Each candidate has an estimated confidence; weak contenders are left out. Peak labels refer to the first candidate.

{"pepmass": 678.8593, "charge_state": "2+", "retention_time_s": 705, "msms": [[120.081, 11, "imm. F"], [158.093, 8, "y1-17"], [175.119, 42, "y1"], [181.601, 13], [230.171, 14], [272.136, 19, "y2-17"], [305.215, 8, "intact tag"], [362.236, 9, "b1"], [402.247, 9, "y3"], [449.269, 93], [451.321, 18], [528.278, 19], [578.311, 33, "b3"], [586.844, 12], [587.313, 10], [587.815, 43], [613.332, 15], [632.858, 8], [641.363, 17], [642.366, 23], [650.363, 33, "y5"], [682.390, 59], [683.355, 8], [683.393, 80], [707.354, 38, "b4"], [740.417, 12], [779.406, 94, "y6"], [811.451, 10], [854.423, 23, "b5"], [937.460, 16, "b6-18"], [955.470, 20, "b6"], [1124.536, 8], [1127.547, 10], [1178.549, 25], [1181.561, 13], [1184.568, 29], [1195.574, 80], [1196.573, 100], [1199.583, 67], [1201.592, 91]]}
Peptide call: [+304.2071]-GTDEFTLNR (0.99)
Error: +2.6 ppm; Explained intensity: 29%; Protein match: Annexin A3 (Anxa3, O35639); Position in protein: 266-274; Species: Mus musculus; Measured neutral mass: 1355.704 Da

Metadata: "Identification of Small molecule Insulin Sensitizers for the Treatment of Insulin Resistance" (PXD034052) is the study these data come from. Organism: Mus musculus. The study develops a luminescence-based high-throughput assay for GLUT4 translocation and identifies a small-molecule insulin sensitizer that acts through Unc119 proteins, independently of PPAR. Proteomics samples were TMTpro 16-plex labelled, pooled and fractionated, so each run holds a mix of conditions. Sample details: multiplex: pooled TMTpro-16plex channels of mixed experimental conditions. Proteolysis: trypsin. Instrument and fragmentation method: Orbitrap Eclipse, HCD.